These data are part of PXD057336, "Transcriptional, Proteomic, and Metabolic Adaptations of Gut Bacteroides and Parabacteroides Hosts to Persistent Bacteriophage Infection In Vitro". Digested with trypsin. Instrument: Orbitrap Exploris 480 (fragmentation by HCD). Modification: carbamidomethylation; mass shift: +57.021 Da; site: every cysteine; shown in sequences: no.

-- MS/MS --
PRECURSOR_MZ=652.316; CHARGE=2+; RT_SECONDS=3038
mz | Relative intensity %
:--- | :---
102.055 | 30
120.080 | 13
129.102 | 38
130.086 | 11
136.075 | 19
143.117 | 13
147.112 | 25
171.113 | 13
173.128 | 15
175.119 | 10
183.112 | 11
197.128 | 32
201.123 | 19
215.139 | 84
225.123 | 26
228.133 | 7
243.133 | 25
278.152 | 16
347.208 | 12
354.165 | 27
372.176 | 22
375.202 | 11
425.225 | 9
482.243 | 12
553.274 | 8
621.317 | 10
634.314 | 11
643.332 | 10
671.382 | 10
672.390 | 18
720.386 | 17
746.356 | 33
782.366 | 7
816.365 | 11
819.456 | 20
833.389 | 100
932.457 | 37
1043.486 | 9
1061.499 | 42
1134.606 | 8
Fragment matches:
- 102.06: a1+
- 129.10: y1-H2O+
- 130.09: y1-NH3+
- 147.11: y1+
- 215.14: a2+
- 225.12: b2-H2O+
- 243.13: b2+
- 354.17: b3-H2O+
- 372.18: b3+
- 746.36: y6+
- 816.37: y7-NH3+
- 833.39: y7+
- 932.46: y8+
- 1043.49: y9-H2O+
- 1061.50: y9+
Suggested sequence: EIEVSGNNWQK (very high)
Chemical formula: C56H86N16O20
Calculated monoisotopic mass: 1302.6204 Da
Matched intensity: 61%
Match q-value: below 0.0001
Measured neutral mass: 1302.617 Da
Further peaks fit a co-eluting peptide: AVTDVVVTSTNAK, charge 2, m/z 652.85; its peaks: b2+ 171.11, y6+ 621.32, y7+ 720.39, y8+ 819.46, y11+ 1134.61